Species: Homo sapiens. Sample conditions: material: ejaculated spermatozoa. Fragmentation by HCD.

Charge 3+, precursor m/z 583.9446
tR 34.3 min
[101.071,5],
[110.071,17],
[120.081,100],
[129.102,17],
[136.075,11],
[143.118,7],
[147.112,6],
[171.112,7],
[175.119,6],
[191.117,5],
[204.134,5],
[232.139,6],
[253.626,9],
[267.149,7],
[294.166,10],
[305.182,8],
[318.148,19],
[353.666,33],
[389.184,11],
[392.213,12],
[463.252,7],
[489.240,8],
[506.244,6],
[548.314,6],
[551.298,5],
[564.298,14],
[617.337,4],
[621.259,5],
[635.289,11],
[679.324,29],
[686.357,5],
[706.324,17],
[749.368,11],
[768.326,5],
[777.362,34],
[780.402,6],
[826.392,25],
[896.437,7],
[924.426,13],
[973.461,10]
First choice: RHPDEAAFFDTASTGK
Estimated confidence: high
Modifications: none
Chemical formula: C76H112N22O26
Theoretical neutral mass: 1748.8118 Da
Error: +0.1 ppm
Share of listed intensity explained: 82%
Backbone bonds with an ion: 13 of 15
Protein: Fibrinogen alpha chain (FGA, P02671)
Neutral mass: 1748.812 Da
Fragment ions:
110.071 → immonium H
120.081 → immonium F
129.102 → y1-H2O
147.112 → y1
204.134 → y2
253.626 → b4(2+)
294.166 → b2
305.182 → y3
318.148 → b5(2+)
353.666 → b6(2+)
389.184 → b7(2+)
392.213 → y4
463.252 → y5
506.244 → b4
564.298 → y6
635.289 → b5
679.324 → y7
706.324 → b6
749.368 → a7
777.362 → b7
826.392 → y8
896.437 → a8
924.426 → b8
973.461 → y9